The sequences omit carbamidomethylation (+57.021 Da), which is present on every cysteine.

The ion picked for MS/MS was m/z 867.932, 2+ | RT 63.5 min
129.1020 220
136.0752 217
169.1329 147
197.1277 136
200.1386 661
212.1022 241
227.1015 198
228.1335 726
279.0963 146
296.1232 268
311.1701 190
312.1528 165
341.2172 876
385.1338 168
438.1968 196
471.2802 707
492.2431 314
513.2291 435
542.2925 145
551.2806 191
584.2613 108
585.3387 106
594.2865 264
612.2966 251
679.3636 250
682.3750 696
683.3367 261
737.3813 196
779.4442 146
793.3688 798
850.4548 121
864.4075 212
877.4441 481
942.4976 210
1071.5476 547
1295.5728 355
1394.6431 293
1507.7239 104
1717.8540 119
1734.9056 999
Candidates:
- NLIVSNTEAPGDDKVY [0.90]
Mods: none
Elemental formula: C75H119N19O28
Theoretical neutral mass: 1733.8472 Da
Intensity explained: 40%
Source protein: Desmocollin-2 (Dsc2, P55292)
Protein positions: 736-751
Protein's organism: Mus musculus
Ion assignments:
m/z 341.2172: b(3)
m/z 793.3688: y(7)
m/z 228.1335: b(2)
m/z 200.1386: a(2)
m/z 513.2291: internal-PGDDK
m/z 1295.5728: y(12)
m/z 1394.6431: y(13)
m/z 612.2966: internal-PGDDKV
m/z 136.0752: immonium Y
m/z 864.4075: y(8)
m/z 385.1338: internal-PGDD
m/z 1507.7239: y(14)

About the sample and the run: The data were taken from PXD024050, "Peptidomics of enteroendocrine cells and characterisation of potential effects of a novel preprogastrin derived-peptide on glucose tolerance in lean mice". Taxonomy: Mus musculus. Undigested sample; no protease applied. Instrument used: Q Exactive.